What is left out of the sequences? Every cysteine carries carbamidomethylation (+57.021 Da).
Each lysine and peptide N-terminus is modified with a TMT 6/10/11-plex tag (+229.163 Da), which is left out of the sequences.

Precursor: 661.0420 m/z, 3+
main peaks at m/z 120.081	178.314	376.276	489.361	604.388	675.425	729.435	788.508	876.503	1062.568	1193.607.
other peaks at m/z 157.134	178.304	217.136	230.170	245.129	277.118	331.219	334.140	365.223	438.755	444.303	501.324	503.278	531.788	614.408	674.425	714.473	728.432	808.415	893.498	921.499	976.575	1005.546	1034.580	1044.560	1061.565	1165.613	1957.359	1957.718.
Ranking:
1. TIGLDFEGMIADIK: 0.99
Mods: only the fixed ones | Molecular formula: C84[13C]8H151N17[15N]2O26S | Explained intensity: 81% | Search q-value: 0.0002 | Neutral mass: 1980.104 Da
Interpreted peaks: 120.081 = imm(F), 230.170 = intact tag, 277.118 = int(FE), 331.219 = b1, 334.140 = int(FEG), 376.276 = y1, 444.303 = b2, 489.361 = y2, 501.324 = b3, 604.388 = y3, 614.408 = b4, 675.425 = y4, 729.435 = b5, 788.508 = y5, 876.503 = b6, 976.575 = y7, 1005.546 = b7, 1034.580 = a8, 1044.560 = b8-H2O, 1062.568 = b8, 1165.613 = a9, 1193.607 = b9

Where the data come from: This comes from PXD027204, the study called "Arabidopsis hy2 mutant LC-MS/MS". The biological source of the sample is Arabidopsis thaliana. Sample details: strain: Col-4; material: seedlings; genotype: wild type; medium: half-strength Murashige and Skoog, 1% sucrose, agar; fraction: 5. Protein digestion was performed with trypsin. Setup: Orbitrap Fusion Lumos, HCD.